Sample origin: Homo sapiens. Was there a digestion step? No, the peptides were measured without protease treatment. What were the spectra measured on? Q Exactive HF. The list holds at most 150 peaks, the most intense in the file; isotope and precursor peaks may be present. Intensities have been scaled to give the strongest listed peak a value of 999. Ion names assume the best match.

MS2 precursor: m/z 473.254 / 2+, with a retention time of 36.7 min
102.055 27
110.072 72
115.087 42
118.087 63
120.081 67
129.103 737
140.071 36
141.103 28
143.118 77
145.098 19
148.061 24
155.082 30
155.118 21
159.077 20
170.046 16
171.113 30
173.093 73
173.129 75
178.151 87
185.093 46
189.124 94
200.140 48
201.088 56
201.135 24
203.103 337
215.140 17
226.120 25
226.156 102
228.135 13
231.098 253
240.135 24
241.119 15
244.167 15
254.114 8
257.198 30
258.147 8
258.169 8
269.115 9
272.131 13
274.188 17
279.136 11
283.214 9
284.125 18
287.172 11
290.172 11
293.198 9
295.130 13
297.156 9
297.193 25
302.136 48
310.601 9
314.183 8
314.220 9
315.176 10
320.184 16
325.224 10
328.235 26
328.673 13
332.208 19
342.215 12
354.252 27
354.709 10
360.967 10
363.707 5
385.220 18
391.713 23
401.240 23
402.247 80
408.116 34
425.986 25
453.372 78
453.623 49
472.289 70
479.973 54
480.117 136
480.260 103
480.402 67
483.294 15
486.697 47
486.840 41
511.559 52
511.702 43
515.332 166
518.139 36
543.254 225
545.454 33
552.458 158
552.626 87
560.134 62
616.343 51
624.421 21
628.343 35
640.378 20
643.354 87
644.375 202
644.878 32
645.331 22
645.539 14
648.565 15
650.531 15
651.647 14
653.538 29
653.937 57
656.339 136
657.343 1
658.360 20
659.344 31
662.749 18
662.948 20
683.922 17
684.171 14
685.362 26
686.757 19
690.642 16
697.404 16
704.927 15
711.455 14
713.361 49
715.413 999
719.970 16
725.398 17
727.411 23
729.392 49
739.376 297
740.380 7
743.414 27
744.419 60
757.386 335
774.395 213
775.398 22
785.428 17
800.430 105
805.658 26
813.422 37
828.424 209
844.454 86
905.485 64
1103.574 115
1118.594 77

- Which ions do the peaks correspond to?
  118.087 [y1], 274.188 [y2], 402.247 [y3], 515.332 [y4], 258.169 [y4^2], 644.375 [y5], 715.413 [y6], 844.454 [y7], 231.098 [b2], 302.136 [b3], 828.424 [b7], 385.220 [y3-NH3], 697.404 [y6-H2O], 284.125 [b3-H2O], 203.103 [a2], 800.430 [a7], 102.055 [E immonium]

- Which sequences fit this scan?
  TEAELQRV
Chance of being right: 0.99
Next best: -